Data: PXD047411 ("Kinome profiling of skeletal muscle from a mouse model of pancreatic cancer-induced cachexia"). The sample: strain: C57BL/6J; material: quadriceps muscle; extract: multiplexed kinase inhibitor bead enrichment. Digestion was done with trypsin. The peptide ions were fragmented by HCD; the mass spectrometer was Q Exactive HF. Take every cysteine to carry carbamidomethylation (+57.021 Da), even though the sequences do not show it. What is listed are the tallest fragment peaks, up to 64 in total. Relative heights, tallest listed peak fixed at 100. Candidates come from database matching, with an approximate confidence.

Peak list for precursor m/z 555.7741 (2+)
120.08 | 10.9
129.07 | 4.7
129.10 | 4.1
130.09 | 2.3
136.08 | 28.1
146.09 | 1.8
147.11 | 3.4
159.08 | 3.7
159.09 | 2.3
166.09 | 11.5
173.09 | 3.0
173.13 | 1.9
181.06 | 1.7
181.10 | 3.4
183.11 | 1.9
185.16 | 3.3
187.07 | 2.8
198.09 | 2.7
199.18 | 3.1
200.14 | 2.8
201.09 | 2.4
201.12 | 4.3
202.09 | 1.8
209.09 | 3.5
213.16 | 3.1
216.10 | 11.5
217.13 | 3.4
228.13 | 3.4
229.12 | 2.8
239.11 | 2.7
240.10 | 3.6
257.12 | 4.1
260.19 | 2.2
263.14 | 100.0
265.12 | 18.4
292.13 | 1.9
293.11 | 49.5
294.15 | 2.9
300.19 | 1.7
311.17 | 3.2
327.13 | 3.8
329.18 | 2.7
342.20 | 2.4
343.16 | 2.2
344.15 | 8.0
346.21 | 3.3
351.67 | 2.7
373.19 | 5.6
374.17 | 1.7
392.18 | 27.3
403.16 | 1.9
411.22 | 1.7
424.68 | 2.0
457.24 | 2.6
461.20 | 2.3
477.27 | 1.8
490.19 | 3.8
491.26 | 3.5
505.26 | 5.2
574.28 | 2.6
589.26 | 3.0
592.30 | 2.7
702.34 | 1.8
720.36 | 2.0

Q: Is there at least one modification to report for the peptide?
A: No.

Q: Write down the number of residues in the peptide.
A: A total of 9 residues.

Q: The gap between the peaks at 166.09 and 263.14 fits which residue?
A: Peak-to-peak difference 97.05; matches proline (P), residue mass 97.05.

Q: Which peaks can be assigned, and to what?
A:
| m/z | ion |
|---|---|
| 166.09 | y1 +F |
| 263.14 | y2 +P |
| 293.11 | b2 +YE |
| 392.18 | b3 +V |
| 505.26 | b4 +L |
| 592.30 | b5 +S |
| 720.36 | b6 +Q |
| 373.19 | y3-H2O |
| 589.26 | y5-NH3 |
| 374.17 | b3-H2O |
| 574.28 | b5-H2O |
| 702.34 | b6-H2O |
| 265.12 | a2 |
| 477.27 | a4 |
| 173.13 | int(LS-CO) |
| 183.11 | int(LS-H2O) |
| 185.16 | int(VL-CO) |
| 198.09 | int(SQ-H2O) |
| 201.12 | int(LS) |
| 213.16 | int(VL) |
| 216.10 | int(SQ) |
| 229.12 | int(EV) |
| 257.12 | int(QQ) |
| 300.19 | int(VLS) |
| 311.17 | int(LSQ-H2O) |
| 329.18 | int(LSQ) |
| 342.20 | int(EVL) |
| 344.15 | int(SQQ) |
| 457.24 | int(LSQQ) |
| 120.08 | imm F |
| 136.08 | imm Y |

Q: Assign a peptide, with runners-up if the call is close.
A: YEVLSQQPF [99%]